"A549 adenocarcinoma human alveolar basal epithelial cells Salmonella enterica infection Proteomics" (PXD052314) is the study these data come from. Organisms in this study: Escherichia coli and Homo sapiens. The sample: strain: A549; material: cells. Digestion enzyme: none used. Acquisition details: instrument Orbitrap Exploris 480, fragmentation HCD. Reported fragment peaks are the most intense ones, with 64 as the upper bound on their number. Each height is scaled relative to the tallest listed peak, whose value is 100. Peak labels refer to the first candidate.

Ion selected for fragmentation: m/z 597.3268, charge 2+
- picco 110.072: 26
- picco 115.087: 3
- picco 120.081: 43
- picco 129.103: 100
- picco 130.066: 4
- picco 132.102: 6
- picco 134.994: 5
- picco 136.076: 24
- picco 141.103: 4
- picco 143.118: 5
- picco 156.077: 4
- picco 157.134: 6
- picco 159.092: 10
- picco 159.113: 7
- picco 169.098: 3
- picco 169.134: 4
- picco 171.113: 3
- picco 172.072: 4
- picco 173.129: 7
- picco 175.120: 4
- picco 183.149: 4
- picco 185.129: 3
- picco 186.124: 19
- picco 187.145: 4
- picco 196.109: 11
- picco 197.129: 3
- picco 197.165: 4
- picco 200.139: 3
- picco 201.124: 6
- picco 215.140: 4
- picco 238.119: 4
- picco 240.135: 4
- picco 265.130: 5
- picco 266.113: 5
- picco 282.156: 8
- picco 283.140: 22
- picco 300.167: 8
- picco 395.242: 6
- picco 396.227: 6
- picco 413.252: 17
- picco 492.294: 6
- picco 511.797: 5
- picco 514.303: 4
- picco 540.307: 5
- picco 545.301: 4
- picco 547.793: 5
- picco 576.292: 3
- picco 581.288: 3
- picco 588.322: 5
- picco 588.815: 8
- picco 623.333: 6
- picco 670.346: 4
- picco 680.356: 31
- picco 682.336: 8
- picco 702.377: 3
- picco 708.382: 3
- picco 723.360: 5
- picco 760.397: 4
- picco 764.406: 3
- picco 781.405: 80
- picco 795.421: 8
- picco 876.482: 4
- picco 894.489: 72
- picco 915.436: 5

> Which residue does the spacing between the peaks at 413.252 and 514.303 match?
The difference is 101.051, which corresponds to threonine (T), residue mass 101.048.

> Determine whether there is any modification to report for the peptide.
None to report.

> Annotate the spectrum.
120.081 [Imm-F], 172.072 [b2], 186.124 [int. GK], 187.145 [int. LT-CO], 197.129 [int. LT-H2O], 215.140 [int. LT], 282.156 [b3-H2O], 283.140 [b3-NH3], 300.167 [b3], 395.242 [b4-H2O], 396.227 [b4-NH3], 413.252 [b4], 492.294 [y4], 511.797 [y9²⁺], 514.303 [b5], 540.307 [y10²⁺], 588.322 [precursor-H2O²⁺], 588.815 [precursor-NH3²⁺], 623.333 [y5], 680.356 [y6], 781.405 [y7], 876.482 [y8-H2O], 894.489 [y8]

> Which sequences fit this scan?
NGKLTGMAFRV
Est. probability: 99%

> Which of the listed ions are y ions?
y4, y5, y6, y7, y8, y9 and y10.